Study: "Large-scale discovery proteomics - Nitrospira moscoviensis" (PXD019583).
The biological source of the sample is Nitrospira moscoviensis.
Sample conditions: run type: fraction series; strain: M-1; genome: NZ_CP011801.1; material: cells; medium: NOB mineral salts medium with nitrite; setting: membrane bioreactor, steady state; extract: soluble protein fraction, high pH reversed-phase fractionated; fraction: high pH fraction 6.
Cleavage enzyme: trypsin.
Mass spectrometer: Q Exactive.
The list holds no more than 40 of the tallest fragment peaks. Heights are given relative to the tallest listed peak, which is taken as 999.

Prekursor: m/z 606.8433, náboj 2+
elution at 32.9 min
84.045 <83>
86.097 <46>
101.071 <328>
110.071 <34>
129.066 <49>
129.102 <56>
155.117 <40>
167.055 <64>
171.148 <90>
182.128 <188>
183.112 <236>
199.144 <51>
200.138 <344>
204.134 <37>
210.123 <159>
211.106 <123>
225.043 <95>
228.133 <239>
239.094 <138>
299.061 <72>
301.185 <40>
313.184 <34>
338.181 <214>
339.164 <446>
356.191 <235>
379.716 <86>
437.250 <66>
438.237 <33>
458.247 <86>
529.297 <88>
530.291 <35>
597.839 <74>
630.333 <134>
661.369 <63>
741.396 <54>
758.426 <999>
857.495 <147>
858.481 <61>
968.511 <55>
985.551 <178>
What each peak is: 204.134: y2 +GK | 301.185: y3 +P | 661.369: y6 +GFR | 758.426: y7 +P | 379.716: y7++ | 857.495: y8 +V | 985.551: y9 +Q | 228.133: b2 +QV | 356.191: b3 +Q | 129.102: y1-H2O | 741.396: y7-NH3 | 210.123: b2-H2O | 211.106: b2-NH3 | 338.181: b3-H2O | 339.164: b3-NH3 | 437.250: b4-H2O | 438.237: b4-NH3 | 101.071: a1 | 200.138: a2 | 597.839: prec-H2O++ | 458.247: PGFR internal | 84.045: Q-NH3 immonium
Putative peptide: QVQVPGFRPGK - 99%
PTMs: none; Precursor mass error: -4.5 ppm; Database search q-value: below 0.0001; Taxon: Nitrospira moscoviensis; Order taken from the database: Q1-V2, G6-R8, G10-K11